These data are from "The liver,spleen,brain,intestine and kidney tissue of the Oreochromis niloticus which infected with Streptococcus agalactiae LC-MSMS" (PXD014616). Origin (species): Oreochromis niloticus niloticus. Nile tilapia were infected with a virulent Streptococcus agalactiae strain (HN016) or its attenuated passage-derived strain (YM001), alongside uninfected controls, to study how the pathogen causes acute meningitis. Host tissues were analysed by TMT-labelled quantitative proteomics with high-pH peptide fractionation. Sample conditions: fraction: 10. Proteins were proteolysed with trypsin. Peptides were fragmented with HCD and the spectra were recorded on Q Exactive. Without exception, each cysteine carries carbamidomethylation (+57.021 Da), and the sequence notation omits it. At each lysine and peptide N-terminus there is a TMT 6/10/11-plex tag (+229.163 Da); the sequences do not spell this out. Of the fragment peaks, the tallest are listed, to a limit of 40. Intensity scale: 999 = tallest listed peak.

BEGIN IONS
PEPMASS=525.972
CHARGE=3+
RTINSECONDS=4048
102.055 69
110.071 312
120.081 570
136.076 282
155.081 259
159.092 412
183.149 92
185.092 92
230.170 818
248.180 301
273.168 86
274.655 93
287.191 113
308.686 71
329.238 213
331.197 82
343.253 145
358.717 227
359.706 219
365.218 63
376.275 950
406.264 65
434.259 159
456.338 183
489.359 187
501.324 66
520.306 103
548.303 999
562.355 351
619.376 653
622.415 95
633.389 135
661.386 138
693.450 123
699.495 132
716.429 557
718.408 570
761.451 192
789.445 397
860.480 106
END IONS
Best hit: GFNIGAAPGWK (prob. 99%)
Modified residues: only the fixed ones; Molecular formula: C69[13C]8H116N16[15N]2O17; Theoretical neutral mass: 1574.8975 Da; Backbone bonds with an ion: 10 of 10; Protein's organism: Oreochromis niloticus; Order not fixed by the main ion series: none
Identified fragments:
120.081: F immonium
155.081: int(PG)
159.092: W immonium
230.170: tag ion
273.168: y2-NH3++
287.191: b1
358.717: y4++
376.275: y1
406.264: a2
434.259: b2
548.303: b3
562.355: y2
619.376: y3
633.389: a4
661.386: b4
716.429: y4
718.408: b5
761.451: a6
789.445: b6
860.480: b7